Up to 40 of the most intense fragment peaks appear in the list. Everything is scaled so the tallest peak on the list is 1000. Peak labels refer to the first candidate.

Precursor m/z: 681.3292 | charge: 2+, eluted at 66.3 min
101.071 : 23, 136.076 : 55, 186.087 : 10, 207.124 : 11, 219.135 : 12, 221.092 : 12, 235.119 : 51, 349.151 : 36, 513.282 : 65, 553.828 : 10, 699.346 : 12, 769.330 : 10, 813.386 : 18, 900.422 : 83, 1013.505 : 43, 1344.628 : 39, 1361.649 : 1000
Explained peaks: 513.282 is y4 | 699.346 is y6 | 813.386 is y7 | 900.422 is y8 | 1013.505 is y9 | 221.092 is b2 | 349.151 is b3 | 1361.649 is precursor | 101.071 is immonium Q | 136.076 is immonium Y
First choice: YGQLSNGEPHFL 99%
Modified residues: none
Molecular formula: C62H88N16O19
Calculated monoisotopic mass: 1360.6412 Da
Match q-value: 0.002
Protein match: YTH domain-containing family protein 2 (YTHDF2, Q9Y5A9)
Taxon: Homo sapiens
Observed mass: 1360.644 Da
Order taken from the database: Y1-G2, G7-E8, P9-L12

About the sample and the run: Sample: Homo sapiens. Sample details: run type: fraction series; strain: SK-N-MC expressing HLA-A*02:01; material: cells; health: Ewing sarcoma; treatment: untreated; extract: HLA class I peptides (bb7.2 immunoprecipitation); fraction: 3. Measurement was carried out with no protease digestion. What were the spectra measured on? Orbitrap Fusion.